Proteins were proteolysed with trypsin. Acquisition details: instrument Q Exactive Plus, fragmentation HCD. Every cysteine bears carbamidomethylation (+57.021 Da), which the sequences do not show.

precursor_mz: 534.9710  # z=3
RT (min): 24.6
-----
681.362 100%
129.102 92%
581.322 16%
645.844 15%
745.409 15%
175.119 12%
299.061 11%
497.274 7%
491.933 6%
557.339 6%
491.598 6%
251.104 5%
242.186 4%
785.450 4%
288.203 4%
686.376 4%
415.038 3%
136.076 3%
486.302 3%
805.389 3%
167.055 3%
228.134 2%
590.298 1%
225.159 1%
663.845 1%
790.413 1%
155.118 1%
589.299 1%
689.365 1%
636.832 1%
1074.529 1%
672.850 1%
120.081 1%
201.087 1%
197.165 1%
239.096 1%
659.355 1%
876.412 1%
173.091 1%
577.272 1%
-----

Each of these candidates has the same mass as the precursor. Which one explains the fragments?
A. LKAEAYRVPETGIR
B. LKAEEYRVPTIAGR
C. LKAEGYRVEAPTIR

Answer: C
Count of matched b and y ions: 7 for A, 7 for B and 11 for C.

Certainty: firm, 99%
Peak annotations:
136.076	immonium Y
173.091	int AE-CO
175.119	y1
201.087	int AE
225.159	b2-NH3
242.186	b2
288.203	y2
486.302	y4
497.274	y13+++
557.339	y5
581.322	y10++
636.832	y11-H2O++
645.844	y11++
672.850	y12-NH3++
681.362	y12++
686.376	y6
745.409	y13++
785.450	y7